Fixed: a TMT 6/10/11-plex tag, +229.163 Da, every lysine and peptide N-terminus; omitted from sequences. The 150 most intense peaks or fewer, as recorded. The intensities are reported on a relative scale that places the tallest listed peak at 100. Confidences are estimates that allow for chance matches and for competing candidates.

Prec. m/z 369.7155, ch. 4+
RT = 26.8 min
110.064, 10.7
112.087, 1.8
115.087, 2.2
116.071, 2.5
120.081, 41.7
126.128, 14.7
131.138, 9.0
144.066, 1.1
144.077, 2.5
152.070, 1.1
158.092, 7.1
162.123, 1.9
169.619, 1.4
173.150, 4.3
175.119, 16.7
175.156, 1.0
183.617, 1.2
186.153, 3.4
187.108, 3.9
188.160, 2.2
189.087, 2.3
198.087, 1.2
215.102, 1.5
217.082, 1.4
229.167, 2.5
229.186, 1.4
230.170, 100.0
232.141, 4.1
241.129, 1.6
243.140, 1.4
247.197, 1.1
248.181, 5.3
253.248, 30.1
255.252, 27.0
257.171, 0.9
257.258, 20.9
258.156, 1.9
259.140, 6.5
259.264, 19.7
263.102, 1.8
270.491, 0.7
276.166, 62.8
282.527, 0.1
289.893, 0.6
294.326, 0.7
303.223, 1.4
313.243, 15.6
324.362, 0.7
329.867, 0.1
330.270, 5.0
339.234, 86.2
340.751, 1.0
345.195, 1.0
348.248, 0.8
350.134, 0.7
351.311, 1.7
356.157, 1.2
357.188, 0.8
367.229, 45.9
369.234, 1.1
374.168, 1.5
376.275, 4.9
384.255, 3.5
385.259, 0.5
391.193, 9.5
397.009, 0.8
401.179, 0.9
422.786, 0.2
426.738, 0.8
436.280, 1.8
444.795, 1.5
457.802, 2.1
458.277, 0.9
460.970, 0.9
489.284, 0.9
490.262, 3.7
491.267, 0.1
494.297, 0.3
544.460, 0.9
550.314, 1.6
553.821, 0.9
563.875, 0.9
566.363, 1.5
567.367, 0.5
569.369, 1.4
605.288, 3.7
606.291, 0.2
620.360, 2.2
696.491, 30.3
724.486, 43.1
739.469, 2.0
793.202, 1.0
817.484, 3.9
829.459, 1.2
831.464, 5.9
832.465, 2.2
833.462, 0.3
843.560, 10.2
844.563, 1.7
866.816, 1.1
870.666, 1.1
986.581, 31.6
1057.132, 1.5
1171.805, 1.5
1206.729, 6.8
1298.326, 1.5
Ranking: {"HKFDVDTR": "99%"}
Mods: only the fixed ones | Precursor mass error: +2.1 ppm | Matched intensity: 69% | Backbone bonds with an ion: 7 of 7 | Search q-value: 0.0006 | Species: Pisum sativum | Order taken from the database: none
Fragment annotation: 112.087 = imm(R-NH3), 120.081 = imm(F), 126.128 = reporter ion, 131.138 = reporter ion, 158.092 = y1-NH3, 175.119 = y1, 187.108 = int(DV-CO), 189.087 = int(DT-CO), 215.102 = int(DV), 217.082 = int(DT), 230.170 = intact tag, 258.156 = y2-H2O, 259.140 = y2-NH3, 263.102 = int(FD), 276.166 = y2, 339.234 = a1, 367.229 = b1, 374.168 = y3-NH3, 391.193 = y3, 436.280 = b3^2, 490.262 = y4, 491.267 = y4 M+1, 605.288 = y5, 606.291 = y5 M+1, 620.360 = int(KFD), 696.491 = a2, 724.486 = b2, 843.560 = a3, 844.563 = a3 M+1, 986.581 = b4

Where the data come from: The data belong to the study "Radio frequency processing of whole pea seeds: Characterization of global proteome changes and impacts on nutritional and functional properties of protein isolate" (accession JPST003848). Source species: Lathyrus oleraceus subsp. oleraceus. Yellow pea seeds were treated with radio frequency processing and the protein isolate was analysed by TMT-labelled global proteomics. Runs are fractions of two TMT plexes; the mixed conditions are labelled within each run. Sample details: material: seed protein isolate. Enzymatic digestion was performed using trypsin. The experiment used Q Exactive as its mass spectrometer.